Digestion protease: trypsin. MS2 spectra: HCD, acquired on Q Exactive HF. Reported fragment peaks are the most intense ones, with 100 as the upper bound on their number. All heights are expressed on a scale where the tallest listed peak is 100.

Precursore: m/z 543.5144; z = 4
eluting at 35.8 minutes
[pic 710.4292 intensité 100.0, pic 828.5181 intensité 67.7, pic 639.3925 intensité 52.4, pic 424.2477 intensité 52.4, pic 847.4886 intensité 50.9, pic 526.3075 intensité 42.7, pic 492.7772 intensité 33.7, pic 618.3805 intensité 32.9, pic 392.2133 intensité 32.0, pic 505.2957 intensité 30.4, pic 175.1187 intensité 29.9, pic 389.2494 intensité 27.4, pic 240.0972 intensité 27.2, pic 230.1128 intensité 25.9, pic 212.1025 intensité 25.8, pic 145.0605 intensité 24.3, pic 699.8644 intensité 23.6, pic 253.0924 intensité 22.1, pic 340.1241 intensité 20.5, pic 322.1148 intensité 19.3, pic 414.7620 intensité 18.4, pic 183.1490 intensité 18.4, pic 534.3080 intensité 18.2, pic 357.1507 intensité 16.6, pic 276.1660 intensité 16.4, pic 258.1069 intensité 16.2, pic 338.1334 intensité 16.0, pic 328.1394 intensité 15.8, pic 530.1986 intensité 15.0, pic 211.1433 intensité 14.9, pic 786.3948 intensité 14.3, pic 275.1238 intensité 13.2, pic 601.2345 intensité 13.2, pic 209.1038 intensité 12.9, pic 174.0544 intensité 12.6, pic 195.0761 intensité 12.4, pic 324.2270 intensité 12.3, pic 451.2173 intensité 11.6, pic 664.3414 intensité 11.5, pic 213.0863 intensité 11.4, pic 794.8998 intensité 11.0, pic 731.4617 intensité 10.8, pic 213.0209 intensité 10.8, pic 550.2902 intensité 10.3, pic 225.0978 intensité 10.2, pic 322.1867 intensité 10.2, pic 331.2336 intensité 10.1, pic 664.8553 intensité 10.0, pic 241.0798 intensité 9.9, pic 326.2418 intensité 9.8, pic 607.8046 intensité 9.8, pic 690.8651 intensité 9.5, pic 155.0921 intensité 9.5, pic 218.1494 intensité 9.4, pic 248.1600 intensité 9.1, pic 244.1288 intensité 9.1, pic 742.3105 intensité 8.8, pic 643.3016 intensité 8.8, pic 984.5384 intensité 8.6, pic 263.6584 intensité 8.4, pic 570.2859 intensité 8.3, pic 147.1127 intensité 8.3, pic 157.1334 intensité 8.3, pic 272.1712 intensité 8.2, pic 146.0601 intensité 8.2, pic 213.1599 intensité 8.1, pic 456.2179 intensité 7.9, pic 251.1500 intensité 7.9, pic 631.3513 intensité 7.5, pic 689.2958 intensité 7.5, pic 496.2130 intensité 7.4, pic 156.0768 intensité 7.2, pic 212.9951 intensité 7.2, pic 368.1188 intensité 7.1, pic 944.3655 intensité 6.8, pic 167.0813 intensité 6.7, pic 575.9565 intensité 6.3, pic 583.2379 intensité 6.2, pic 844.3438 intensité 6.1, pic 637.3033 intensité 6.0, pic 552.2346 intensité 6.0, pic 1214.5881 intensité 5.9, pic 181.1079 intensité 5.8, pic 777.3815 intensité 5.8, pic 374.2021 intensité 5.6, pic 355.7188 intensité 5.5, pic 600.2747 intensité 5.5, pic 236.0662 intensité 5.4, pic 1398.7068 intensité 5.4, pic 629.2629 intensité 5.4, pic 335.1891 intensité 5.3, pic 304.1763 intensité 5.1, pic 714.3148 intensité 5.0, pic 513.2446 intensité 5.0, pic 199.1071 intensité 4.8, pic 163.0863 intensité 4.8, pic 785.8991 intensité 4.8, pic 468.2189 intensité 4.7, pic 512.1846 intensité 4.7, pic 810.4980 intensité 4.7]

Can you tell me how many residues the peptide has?
Residue count: 19.

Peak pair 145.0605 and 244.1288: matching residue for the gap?
The interval measures 99.0683 and matches valine (V), residue mass 99.0684.

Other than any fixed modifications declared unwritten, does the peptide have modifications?
Yes, this peptide has oxidation to kynurenine on W7.

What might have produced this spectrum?
- SGVSDHW[Trp->Kynurenin]ALDDHHALHLTR - 0.90

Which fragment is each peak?
175.1187: y1, 276.1660: y2, 389.2494: y3, 526.3075: y4, 263.6584: y4^2, 639.3925: y5, 710.4292: y6, 355.7188: y6^2, 847.4886: y7, 424.2477: y7^2, 984.5384: y8, 492.7772: y8^2, 550.2902: y9^2, 607.8046: y10^2, 664.3414: y11^2, 699.8644: y12^2, 794.8998: y13^2, 575.9565: y14^3, 145.0605: b2, 244.1288: b3, 690.8651: y12-H2O^2, 785.8991: y13-H2O^2, 786.3948: y13-NH3^2, 181.1079: int HA-CO, 209.1038: int HA, 225.0978: int DH-CO, 251.1500: int LH, 253.0924: int DH, 275.1238: int HH, 322.1148: int SDH-H2O, 322.1867: int HAL, 328.1394: int HW[Trp->Kynurenin], 340.1241: int SDH, 368.1188: int DDH, 530.1986: int SDHW[Trp->Kynurenin]

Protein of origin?
Methylcrotonoyl-CoA carboxylase beta chain, mitochondrial (MCCC2, Q9HCC0), residues 270 to 288.

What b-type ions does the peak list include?
b2 and b3.

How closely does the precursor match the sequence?
A theoretical m/z of 543.5149 puts the error at -0.9 ppm.

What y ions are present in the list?
y1, y2, y3, y4, y5, y6, y7, y8, y9, y10, y11, y12, y13 and y14.